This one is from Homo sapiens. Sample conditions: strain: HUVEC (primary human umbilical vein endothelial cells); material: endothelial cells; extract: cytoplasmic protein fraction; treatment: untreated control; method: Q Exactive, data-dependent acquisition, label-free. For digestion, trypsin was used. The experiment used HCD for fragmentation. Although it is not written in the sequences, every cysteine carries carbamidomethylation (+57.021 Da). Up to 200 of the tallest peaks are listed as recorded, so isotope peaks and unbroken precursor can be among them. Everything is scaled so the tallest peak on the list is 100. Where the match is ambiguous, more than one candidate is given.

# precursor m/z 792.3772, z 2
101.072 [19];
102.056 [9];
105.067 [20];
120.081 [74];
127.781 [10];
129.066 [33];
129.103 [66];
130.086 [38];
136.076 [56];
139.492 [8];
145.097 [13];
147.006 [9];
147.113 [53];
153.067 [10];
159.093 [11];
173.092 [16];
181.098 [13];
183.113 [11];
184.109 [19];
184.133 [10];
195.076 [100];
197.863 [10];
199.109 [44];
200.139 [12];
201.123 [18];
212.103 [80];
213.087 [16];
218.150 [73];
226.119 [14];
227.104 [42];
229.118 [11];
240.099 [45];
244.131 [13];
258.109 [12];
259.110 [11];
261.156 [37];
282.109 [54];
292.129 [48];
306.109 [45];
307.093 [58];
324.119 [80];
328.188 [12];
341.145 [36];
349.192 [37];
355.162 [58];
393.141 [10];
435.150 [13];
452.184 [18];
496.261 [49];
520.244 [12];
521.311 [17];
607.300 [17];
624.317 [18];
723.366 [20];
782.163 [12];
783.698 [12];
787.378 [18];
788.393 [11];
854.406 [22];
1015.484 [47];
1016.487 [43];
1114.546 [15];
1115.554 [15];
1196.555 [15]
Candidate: NPEQ(+0.98)VDLYQFMAK
Match probability: 90%
Other possibilities: NPEQVDLYQFMAK picked at isotope +1 (5%)
Mods: deamidation on Q4
Chemical formula: C71H106N16O23S
Calculated mass: 1582.7337 Da
Mass error: +3.9 ppm
Intensity explained: 64%
Backbone bonds with an ion: 10 of 12
Observed mass: 1582.740 Da
Stretches of unproven order: N1-P2, D6-L7
Fragment matches under the best match: 147.113 y1, 218.150 y2, 349.192 y3, 496.261 y4, 624.317 y5, 787.378 y6, 1015.484 y8, 1114.546 y9, 212.103 b2, 341.145 b3, 129.103 y1-H2O, 130.086 y1-NH3, 200.139 y2-H2O, 201.123 y2-NH3, 607.300 y5-NH3, 195.076 b2-NH3, 324.119 b3-NH3, 452.184 b4-H2O, 184.109 a2, 199.109 int PE-CO, 227.104 int PE, 229.118 int Q(+0.98)V, 292.129 int YQ, 328.188 int VDL, 520.244 int DLYQ, 101.072 imm(Q), 102.056 imm(E), 120.081 imm(F), 136.076 imm(Y), 1016.487 y8 13C, 1115.554 y9 13C